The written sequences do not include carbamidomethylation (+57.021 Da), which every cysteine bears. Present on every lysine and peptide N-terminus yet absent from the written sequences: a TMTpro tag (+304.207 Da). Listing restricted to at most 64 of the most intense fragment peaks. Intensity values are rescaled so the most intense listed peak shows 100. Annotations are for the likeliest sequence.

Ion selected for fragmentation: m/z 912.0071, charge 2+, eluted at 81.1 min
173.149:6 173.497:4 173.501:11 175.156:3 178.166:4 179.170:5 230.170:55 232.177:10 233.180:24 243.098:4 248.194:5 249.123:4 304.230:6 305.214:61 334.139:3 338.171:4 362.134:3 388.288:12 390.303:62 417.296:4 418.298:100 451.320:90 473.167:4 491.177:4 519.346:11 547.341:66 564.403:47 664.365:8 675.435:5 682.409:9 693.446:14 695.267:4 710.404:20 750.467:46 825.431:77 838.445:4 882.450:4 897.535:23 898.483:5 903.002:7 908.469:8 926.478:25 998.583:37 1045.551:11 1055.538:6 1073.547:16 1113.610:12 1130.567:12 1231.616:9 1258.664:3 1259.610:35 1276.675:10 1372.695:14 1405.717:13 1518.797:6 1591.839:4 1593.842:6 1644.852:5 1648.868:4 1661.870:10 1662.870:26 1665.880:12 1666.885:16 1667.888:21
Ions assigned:
ion	m/z
internal-TF	249.123
tag ion	305.214
internal-FGE	334.139
a1	390.303
b1	418.298
y1	451.320
a2	519.346
b2	547.341
y2	564.403
y3-18	675.435
a3	682.409
y3	693.446
b3	710.404
y4	750.467
b4	825.431
y5	897.535
a5	898.483
precursor-18(2+)	903.002
b5-18	908.469
b5	926.478
y6	998.583
a6	1045.551
b6-18	1055.538
b6	1073.547
y7	1113.610
b7	1130.567
a8	1231.616
y8-18	1258.664
b8	1259.610
y8	1276.675
b9	1372.695
y9	1405.717
Best match: IEYDTFGELK
Confidence: 99%
Lower-ranked matches: -
Formula: C72[13C]14H133N13[15N]4O25
Bonds covered: 9 of 9
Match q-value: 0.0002
Protein's organism: Rattus norvegicus
Measured neutral mass: 1822.000 Da
Residues the ladder does not order: none

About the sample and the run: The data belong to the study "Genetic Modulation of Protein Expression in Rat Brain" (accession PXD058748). The sample material stems from Rattus norvegicus. Sample conditions: material: whole brain. enzyme=trypsin. Instrument: Orbitrap Fusion (fragmentation by HCD).